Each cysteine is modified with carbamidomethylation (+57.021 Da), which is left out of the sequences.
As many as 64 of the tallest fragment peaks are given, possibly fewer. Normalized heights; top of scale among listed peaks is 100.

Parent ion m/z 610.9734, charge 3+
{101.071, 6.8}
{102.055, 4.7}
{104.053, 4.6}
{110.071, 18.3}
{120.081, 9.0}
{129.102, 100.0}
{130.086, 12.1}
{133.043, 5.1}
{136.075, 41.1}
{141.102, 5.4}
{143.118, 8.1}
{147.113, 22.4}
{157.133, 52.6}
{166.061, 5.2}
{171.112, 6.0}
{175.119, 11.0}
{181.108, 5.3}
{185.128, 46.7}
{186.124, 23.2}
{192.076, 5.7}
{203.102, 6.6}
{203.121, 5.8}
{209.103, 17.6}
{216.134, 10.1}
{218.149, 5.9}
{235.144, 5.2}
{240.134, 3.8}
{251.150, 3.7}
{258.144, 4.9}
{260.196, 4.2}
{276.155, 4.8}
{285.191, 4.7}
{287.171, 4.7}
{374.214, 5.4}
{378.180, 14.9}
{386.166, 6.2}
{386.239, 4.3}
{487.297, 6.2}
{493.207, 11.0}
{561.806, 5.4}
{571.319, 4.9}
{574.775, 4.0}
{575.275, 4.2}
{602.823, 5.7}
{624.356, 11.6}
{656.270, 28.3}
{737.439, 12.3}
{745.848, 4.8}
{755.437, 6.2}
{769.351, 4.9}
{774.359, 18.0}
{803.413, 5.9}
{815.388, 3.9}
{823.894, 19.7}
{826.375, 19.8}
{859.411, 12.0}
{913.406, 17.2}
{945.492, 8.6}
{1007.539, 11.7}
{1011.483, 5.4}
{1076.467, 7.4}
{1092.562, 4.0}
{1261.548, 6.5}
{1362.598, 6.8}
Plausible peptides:
1. LAVGKTGQYSGIYDCAK (prob. 0.99)
Modified residues: only the fixed ones; Precursor mass error: +0.1 ppm; Share of listed intensity explained: 70%; Protein: Mitochondrial adenyl nucleotide antiporter SLC25A24 (SLC25A24, Q6NUK1); Protein positions: 316-332; Order not shown by the fragments: G7-Q8
Peaks accounted for: 101.071 Q immonium; 129.102 y1-H2O+; 130.086 y1-NH3+; 133.043 C(cam) immonium; 136.075 Y immonium; 143.118 internal AV-CO; 147.113 y1+; 157.133 a2+; 171.112 internal AV; 185.128 b2+; 186.124 internal GK; 218.149 y2+; 240.134 internal SGI-H2O; 258.144 internal SGI; 285.191 internal VGK; 287.171 internal GKT; 378.180 y3+; 386.239 internal VGKT; 493.207 y4+; 656.270 y5+; 745.848 y13++; 755.437 b8+; 769.351 y6+; 774.359 y14++; 815.388 y15-NH3++; 823.894 y15++; 826.375 y7+; 859.411 y16++; 913.406 y8+; 1076.467 y9+; 1261.548 y11+; 1362.598 y12+
Further peaks fit a co-eluting peptide: VGDNVLHLAQR [z=2] - 175.119 y1+; 374.214 y3+; 386.166 b4+; 487.297 y4+; 624.356 y5+; 737.439 y6+

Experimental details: Sample origin: Homo sapiens. Conditions of this sample: method: strong cation exchange fractionation; extract: strong cation exchange peptide fraction; fraction: SCX fraction X. Proteins were subjected to digestion with trypsin. MS/MS fragmentation: HCD.